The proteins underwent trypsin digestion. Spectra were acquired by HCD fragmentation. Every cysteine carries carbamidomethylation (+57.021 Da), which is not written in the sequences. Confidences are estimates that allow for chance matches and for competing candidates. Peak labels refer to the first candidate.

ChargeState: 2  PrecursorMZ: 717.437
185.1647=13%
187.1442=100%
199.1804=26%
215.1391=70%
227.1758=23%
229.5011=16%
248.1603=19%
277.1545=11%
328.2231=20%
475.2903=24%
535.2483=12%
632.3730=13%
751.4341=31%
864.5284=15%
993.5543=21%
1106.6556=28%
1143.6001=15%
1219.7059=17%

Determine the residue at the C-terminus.
Lysine, i.e. K.

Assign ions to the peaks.
248.1603: y2, 475.2903: y4, 751.4341: y6, 864.5284: y7, 993.5543: y8, 1106.6556: y9, 1219.7059: y10, 215.1391: b2, 328.2231: b3, 187.1442: a2, 199.1804: internal LL-CO, 227.1758: internal LL, 277.1545: internal LY

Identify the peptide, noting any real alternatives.
1) TLLLELYIVQTK [0.99]

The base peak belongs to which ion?
The signal at m/z 187.1442 is annotated a2: the first 2 residues (TL), charge 1+, minus CO.